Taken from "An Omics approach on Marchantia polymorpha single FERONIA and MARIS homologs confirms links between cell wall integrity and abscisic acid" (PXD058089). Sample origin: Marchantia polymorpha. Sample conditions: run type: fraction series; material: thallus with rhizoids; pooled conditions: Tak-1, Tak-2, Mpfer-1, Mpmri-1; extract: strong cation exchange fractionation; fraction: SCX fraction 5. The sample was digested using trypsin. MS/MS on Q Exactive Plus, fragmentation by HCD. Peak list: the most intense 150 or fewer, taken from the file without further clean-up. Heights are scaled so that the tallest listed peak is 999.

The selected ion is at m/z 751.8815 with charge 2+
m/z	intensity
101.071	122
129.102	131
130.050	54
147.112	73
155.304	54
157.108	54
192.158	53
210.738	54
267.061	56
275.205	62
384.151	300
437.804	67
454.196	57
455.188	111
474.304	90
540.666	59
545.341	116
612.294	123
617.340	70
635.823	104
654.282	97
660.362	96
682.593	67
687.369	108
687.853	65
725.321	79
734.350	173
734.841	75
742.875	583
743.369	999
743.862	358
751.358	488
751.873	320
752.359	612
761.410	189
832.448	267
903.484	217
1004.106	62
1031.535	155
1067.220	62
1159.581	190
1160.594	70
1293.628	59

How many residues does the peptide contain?
Residue count: 15.

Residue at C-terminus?
That is lysine (K).

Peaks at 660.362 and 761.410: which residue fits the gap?
The spacing comes out at 101.048. That corresponds to threonine (T), residue mass 101.048.

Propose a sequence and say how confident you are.
QSQGAQAATDAAQKK, 99%

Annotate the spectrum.
101.07  a1
129.10  y1-H2O
147.11  y1
275.21  y2
384.15  b4-NH3
454.20  b5-H2O
455.19  b5-NH3
474.30  y4
545.34  y5
635.82  y13-NH3(2+)
654.28  b7-NH3
660.36  y6
687.85  y14(2+)
725.32  b8-NH3
742.88  precursor-H2O(2+)
743.37  precursor-NH3(2+)
751.87  precursor(2+)
761.41  y7
832.45  y8
903.48  y9
1031.54  y10
1159.58  y12
1160.59  y12+i

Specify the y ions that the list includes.
y1, y2, y4, y5, y6, y7, y8, y9, y10, y12 and y14.

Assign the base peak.
m/z 743.369 is labelled precursor-NH3(2+), which refers to the whole peptide after loss of ammonia.

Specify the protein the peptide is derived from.
NAD(P)-binding domain-containing protein (AXG93_1712s1040, A0A176W156), residues 470 to 484 (other genes whose proteins hold it: 1).

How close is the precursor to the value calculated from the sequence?
The deviation from the calculated m/z of 751.8815 is 0.0 ppm.